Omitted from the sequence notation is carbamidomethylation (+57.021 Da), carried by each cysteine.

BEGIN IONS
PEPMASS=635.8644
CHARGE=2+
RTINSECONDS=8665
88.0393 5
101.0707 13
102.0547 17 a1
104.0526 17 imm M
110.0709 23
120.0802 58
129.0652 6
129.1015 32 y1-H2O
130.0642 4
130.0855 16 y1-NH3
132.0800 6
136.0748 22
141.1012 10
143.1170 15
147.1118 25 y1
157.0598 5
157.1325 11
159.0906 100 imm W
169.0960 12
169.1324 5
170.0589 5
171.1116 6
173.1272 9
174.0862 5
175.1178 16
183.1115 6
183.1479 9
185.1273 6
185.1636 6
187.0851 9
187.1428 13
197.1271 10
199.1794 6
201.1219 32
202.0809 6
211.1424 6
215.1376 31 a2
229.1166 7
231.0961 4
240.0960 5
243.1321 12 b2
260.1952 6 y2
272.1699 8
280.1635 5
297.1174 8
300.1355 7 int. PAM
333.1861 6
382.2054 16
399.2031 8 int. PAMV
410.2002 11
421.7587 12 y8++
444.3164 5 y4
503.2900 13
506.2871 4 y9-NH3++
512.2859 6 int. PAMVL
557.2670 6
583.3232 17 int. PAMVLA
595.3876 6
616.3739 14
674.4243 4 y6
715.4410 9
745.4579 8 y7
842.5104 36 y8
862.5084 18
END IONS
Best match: ELWPAMVLAIK
P(correct): 99%
Formula: C61H99N13O14S
Share of listed intensity explained: 43%
Bonds covered: 7 of 10
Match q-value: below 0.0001
Source protein: Target of EGR1 protein 1 (TOE1, A0A671X0J4)
Protein positions: 19-29
Species: Sparus aurata
Observed mass: 1269.714 Da
Order not fixed by the main ion series: E1-L2, M6-V7, L8-A9

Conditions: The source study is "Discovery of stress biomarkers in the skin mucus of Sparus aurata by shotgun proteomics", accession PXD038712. Organism: Sparus aurata. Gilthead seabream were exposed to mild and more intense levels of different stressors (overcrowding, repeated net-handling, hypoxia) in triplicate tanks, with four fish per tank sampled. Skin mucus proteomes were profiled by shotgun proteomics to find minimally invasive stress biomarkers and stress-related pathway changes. Recorded for this sample: material: skin mucus; treatment: hypoxia. Cleavage enzyme: trypsin. These spectra were measured on Q Exactive.